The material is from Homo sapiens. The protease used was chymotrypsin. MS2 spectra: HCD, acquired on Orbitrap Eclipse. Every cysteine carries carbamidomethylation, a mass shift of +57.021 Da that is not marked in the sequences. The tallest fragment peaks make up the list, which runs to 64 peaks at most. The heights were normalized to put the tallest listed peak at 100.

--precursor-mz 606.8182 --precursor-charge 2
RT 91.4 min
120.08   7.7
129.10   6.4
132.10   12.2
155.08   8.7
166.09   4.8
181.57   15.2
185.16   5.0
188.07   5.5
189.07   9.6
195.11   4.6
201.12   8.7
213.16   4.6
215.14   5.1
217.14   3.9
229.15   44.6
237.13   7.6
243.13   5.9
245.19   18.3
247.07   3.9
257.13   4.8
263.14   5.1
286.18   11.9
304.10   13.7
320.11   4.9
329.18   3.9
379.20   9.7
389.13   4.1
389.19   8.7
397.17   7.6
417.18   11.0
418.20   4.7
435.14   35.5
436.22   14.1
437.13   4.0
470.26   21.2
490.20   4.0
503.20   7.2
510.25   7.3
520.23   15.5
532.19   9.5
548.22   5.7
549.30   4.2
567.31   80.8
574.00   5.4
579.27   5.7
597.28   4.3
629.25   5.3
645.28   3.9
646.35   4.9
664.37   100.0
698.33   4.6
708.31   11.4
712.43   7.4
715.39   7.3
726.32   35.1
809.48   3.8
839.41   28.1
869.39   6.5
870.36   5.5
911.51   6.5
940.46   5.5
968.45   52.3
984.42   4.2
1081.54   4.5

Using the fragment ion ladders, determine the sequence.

Precursor at m/z 606.8182 and 2+, hence neutral mass 1211.622 Da.

Start at 1.007 (a proton) and follow the b series from the N-terminus:
b2 237.13: +236.12 = maybe H + V; order not shown
b3 397.17: +160.04 = C(+57.02)
b4 510.25: +113.08 = L/I
b5 597.28: +87.03 = S
b6 726.32: +129.04 = E
b7 839.41: +113.09 = L/I
b8 968.45: +129.04 = E
b9 1081.54: +113.09 = L/I
What remains between the final b ion and the whole peptide (MH+, less water)? 113.08 = L/I

These singly charged ions give only part of the sequence: <gap 236.12>CLSELELL. L is written for L/I.

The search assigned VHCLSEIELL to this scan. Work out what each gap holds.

VH accounts for the 236.12 gap (calc. 236.127).
Total: 1211.622 Da calculated, 1211.622 Da from the precursor.

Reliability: almost certain, 99%
Fragment assignments: 132.10 = y1 | 245.19 = y2 | 237.13 = b2 | 397.17 = b3 | 510.25 = b4 | 597.28 = b5 | 726.32 = b6 | 839.41 = b7 | 968.45 = b8 | 1081.54 = b9 | 579.27 = b5-H2O | 708.31 = b6-H2O | 698.33 = a6 | 940.46 = a8 | 490.20 = int CLSE